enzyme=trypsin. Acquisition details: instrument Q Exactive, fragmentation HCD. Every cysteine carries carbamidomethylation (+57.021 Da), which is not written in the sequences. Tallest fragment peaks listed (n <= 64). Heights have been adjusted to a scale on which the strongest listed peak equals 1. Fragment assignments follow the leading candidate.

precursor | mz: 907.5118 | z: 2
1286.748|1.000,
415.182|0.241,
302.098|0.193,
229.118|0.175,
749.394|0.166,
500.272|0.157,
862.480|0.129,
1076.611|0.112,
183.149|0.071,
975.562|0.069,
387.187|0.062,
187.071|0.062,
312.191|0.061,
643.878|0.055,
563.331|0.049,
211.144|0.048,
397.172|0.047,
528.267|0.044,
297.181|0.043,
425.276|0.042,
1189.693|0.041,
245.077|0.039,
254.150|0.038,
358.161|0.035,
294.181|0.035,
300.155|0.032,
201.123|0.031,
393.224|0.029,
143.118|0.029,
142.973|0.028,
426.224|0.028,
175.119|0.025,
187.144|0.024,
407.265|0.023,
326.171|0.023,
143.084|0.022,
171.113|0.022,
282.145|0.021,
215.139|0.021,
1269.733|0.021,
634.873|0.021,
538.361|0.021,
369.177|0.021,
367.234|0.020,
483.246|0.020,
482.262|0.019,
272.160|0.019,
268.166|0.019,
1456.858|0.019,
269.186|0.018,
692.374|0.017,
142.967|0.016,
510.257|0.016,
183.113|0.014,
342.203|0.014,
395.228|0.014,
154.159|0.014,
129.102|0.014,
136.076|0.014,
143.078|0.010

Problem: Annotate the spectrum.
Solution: 175.119 [y1] | 393.224 [y3] | 563.331 [y5] | 692.374 [y6] | 749.394 [y7] | 862.480 [y8] | 975.562 [y9] | 1076.611 [y10] | 1189.693 [y11] | 1286.748 [y12] | 643.878 [y12 2+] | 1456.858 [y14] | 229.118 [b2] | 358.161 [b3] | 415.182 [b4] | 528.267 [b5] | 634.873 [y12-H2O 2+] | 397.172 [b4-H2O] | 510.257 [b5-H2O] | 201.123 [a2] | 387.187 [a4] | 500.272 [a5] | 143.118 [int GI-CO] | 171.113 [int GI] | 183.149 [int IP-CO] | 187.071 [int EG] | 187.144 [int LT-CO] | 211.144 [int IP] | 215.139 [int LT] | 245.077 [int DE] | 268.166 [int GIP] | 282.145 [int EGI-H2O] | 294.181 [int PLT-H2O] | 300.155 [int EGI] | 302.098 [int DEG] | 312.191 [int PLT] | 425.276 [int IPLT] | 538.361 [int PLTLI]

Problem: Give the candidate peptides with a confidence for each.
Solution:
1) LDEGIPLTLIGEAVFAR 99%

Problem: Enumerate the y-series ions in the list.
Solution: y1, y3, y5, y6, y7, y8, y9, y10, y11, y12 and y14.

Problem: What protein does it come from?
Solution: 6-phosphogluconate dehydrogenase, decarboxylating (gnd, L7VV64, Thermoclostridium stercorarium), residues 272 to 288.

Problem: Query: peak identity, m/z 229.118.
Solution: m/z 229.118 is b2: the first 2 residues (LD), charge 1+.

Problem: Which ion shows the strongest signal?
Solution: m/z 1286.748: y12, the last 12 residues (PLTLIGEAVFAR), charge 1+.